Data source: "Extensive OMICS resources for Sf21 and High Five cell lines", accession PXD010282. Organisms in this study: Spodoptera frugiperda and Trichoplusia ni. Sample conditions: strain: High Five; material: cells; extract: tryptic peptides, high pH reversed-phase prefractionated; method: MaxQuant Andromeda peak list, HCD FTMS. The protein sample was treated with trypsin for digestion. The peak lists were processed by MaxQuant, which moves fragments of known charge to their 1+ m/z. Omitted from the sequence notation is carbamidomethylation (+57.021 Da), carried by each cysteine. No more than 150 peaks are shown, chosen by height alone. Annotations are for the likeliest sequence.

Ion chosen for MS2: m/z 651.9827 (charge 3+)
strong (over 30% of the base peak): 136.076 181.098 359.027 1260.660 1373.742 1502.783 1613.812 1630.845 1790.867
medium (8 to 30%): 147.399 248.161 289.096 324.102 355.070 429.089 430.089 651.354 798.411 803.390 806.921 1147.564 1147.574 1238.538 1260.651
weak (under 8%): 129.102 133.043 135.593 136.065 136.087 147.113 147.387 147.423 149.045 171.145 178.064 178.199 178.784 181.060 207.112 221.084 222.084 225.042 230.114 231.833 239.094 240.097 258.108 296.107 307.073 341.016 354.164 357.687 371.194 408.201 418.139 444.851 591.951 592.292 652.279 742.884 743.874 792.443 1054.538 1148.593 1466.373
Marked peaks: 147.113 -> y1 +K; 248.161 -> y2 +T; 803.390 -> y7; 1147.574 -> y10 +STR; 1260.651 -> y11 +L; 1373.742 -> y12 +I; 1502.783 -> y13 +E; 1630.845 -> y14 +Q; 1790.867 -> y15 +C; 324.102 -> b2 +YC; 129.102 -> y1-H2O; 742.884 -> y13-H2O++; 1613.812 -> y14-NH3; 806.921 -> y14-H2O++; 296.107 -> a2; 230.114 -> internal QE-CO; 240.097 -> internal QE-H2O; 258.108 -> internal QE; 289.096 -> internal CQ; 371.194 -> internal QEI; 418.139 -> internal CQE; 133.043 -> C(cam) immonium; 136.076 -> Y immonium
Putative peptide: YCQEILSTRPEQSNTK [very strong]
Monoisotopic mass: 1952.9262 Da
Precursor mass error: +0.0 ppm
Bond coverage: 9 of 15
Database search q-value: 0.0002
Species: Trichoplusia ni
Neutral mass: 1952.926 Da